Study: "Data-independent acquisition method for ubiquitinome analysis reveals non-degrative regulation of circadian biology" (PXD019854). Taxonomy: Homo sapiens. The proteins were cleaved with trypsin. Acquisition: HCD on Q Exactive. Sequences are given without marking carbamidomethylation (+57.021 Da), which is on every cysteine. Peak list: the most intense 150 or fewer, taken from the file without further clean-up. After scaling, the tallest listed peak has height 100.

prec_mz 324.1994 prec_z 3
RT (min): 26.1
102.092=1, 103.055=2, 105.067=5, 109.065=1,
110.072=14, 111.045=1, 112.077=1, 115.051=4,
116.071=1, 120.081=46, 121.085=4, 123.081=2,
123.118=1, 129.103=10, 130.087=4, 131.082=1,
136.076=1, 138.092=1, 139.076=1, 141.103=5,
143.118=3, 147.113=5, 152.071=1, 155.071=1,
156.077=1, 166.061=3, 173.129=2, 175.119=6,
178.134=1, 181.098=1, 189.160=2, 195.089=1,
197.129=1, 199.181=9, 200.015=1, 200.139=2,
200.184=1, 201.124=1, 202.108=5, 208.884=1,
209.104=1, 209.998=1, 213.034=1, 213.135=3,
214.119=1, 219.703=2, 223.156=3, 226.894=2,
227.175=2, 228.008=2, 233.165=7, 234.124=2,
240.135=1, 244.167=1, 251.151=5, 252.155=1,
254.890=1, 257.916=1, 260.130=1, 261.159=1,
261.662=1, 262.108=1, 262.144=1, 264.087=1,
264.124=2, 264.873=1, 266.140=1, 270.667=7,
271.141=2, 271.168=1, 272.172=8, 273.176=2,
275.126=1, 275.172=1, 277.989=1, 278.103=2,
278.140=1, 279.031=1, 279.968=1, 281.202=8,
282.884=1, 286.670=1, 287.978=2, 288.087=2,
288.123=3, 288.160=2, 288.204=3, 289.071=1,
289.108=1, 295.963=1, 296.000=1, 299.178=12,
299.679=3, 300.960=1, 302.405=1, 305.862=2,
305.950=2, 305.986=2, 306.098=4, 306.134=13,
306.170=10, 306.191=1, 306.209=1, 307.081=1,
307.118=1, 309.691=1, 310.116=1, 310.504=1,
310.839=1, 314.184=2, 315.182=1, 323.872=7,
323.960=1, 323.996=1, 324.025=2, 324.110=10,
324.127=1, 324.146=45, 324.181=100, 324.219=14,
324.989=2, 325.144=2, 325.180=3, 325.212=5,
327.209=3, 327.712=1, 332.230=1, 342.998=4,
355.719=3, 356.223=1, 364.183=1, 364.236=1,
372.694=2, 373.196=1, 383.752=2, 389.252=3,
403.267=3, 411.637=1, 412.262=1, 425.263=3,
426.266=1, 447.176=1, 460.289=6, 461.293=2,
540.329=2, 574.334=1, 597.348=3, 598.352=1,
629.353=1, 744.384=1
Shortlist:
1. FILHAK(+114.04)K (confident)
Modifications: a diglycine remnant of ubiquitin on K6
Chemical formula: C46H75N13O10
Monoisotopic mass: 969.5760 Da
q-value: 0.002
Fragment ions: y1 +K = 147.113 | y2 +K(+114.04) = 389.252 | y3 +A = 460.289 | y4 +H = 597.348 | y4++ = 299.178 | y5++ +L = 355.719 | y6++ +I = 412.262 | b2 +FI = 261.159 | y1-H2O = 129.103 | y1-NH3 = 130.087 | a2 = 233.165 | internal ILH = 364.236 | imm(H) = 110.072 | imm(F) = 120.081 | imm(F) isotope = 121.085 | y4++ isotope = 299.679 | y5++ isotope = 356.223 | y3 isotope = 461.293 | y4 isotope = 598.352